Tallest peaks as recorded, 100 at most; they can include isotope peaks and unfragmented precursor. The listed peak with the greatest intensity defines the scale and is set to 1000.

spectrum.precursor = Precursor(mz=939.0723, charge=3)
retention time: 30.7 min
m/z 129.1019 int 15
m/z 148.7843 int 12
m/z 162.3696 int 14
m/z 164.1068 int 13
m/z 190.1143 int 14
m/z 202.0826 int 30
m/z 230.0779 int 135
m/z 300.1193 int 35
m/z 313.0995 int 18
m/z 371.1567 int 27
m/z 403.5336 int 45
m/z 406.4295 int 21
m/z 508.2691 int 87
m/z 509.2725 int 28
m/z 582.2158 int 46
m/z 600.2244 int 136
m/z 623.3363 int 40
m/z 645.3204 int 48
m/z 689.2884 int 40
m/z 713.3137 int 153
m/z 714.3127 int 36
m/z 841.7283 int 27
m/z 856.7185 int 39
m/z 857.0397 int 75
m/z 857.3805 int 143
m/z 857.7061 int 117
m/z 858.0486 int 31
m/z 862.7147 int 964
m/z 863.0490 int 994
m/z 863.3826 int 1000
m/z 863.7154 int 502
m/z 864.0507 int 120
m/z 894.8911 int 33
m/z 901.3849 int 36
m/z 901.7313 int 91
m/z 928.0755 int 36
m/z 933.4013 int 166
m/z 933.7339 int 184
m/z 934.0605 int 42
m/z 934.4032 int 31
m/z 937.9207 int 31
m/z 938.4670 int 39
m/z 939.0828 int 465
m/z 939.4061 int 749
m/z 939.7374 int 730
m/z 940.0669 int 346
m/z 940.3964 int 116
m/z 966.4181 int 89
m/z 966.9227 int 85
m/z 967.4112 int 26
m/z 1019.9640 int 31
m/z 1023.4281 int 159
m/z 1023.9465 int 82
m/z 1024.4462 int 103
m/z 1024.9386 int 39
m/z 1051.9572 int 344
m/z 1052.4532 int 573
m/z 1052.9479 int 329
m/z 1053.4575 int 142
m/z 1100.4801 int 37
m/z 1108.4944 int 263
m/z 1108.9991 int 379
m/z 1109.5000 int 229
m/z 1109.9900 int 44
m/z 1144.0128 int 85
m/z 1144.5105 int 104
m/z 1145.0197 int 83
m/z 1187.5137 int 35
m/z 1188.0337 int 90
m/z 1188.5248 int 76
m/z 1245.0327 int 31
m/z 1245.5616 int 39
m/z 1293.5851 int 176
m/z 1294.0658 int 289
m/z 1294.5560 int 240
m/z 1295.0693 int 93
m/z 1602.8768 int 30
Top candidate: NDPDSALGNGSGEFSQNSM(ox)EEKQETK
Certainty: highly likely, 90%
Modified residues: oxidation on M19
Formula: C112H175N33O50S
Precursor mass error: +2.3 ppm
Taxon: Homo sapiens
Order taken from the database: N1-D2, G10-K26
Ion assignments: 129.1019 = y1-H2O | 202.0826 = a2 | 230.0779 = b2 | 300.1193 = PDS internal | 371.1567 = PDSA internal | 582.2158 = b6-H2O | 600.2244 = b6 | 713.3137 = b7 | 714.3127 = b7 isotope | 857.3805 = y14-NH3^2 | 862.7147 = y24^3 | 863.0490 = y24^3 isotope | 863.3826 = y24^3 2nd isotope | 863.7154 = y24^3 3rd isotope | 933.4013 = parent-NH3^3 | 933.7339 = parent-NH3^3 isotope | 934.0605 = parent-NH3^3 2nd isotope | 934.4032 = parent-NH3^3 3rd isotope | 966.4181 = y17^2 | 966.9227 = y17^2 isotope | 1023.4281 = y18^2 | 1051.9572 = y19^2 | 1052.4532 = y19^2 isotope | 1052.9479 = y19^2 2nd isotope | 1053.4575 = y19^2 3rd isotope | 1108.4944 = y20^2 | 1108.9991 = y20^2 isotope | 1109.5000 = y20^2 2nd isotope | 1144.0128 = y21^2 | 1144.5105 = y21^2 isotope | 1145.0197 = y21^2 2nd isotope | 1187.5137 = y22^2 | 1245.0327 = y23^2 | 1293.5851 = y24^2

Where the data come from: In terms of species, the sample is from Homo sapiens. Proteolytic enzyme: trypsin. The experiment used HCD for fragmentation.